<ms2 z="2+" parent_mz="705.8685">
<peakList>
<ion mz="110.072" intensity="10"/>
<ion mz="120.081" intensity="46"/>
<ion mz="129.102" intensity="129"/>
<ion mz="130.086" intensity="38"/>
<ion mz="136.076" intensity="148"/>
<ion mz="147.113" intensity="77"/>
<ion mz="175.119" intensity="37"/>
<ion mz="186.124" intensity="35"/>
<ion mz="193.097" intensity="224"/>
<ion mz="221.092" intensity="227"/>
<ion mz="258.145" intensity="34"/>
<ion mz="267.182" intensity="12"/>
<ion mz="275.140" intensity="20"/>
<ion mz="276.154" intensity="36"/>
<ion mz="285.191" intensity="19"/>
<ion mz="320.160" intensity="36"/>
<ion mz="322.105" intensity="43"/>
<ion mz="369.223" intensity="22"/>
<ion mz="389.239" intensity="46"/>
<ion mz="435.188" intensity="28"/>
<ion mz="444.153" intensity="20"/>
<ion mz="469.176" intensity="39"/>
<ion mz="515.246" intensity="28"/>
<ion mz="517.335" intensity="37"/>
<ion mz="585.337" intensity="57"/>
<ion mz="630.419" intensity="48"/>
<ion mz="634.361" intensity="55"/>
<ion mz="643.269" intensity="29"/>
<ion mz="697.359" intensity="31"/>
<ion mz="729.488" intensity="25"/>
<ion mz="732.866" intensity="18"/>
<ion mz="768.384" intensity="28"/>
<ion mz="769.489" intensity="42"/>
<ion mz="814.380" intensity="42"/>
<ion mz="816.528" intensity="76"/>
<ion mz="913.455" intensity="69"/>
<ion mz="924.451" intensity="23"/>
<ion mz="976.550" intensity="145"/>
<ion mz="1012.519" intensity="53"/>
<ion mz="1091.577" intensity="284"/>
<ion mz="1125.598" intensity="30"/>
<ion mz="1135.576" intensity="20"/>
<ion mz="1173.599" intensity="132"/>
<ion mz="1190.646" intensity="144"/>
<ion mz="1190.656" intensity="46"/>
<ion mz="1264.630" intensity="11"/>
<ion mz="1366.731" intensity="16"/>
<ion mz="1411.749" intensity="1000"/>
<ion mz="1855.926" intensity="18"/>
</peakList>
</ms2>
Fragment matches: 147.113 = y1 | 276.154 = y2 | 389.239 = y3 | 517.335 = y4 | 630.419 = y5 | 729.488 = y6 | 976.550 = y8 | 1091.577 = y9 | 1190.646 = y10 | 221.092 = b2 | 320.160 = b3 | 435.188 = b4 | 1135.576 = b10 | 1264.630 = b11 | 129.102 = y1-18 | 130.086 = y1-17 | 258.145 = y2-18 | 193.097 = a2 | 697.359 = precursor-17^2 | 136.076 = Imm-Y
Rank 1: GYVDC[+57.0215]SVLKLEK (very strong)
Modified residues: carbamidomethylation on C5
Molecular formula: C62H103N15O20S
Calculated mass: 1409.7225 Da
Explained intensity: 46%
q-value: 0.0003
From protein: Uncharacterized protein (NEMVEDRAFT_v1g247512, A7SUN8)
Protein positions: 152-163
Observed mass: 1409.722 Da

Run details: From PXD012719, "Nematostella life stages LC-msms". Sample organism: Nematostella vectensis. Proteolysis was carried out with trypsin. Measurements were performed with Q Exactive as the instrument. Where isotope peaks gave a fragment's charge, it was converted to its singly charged m/z.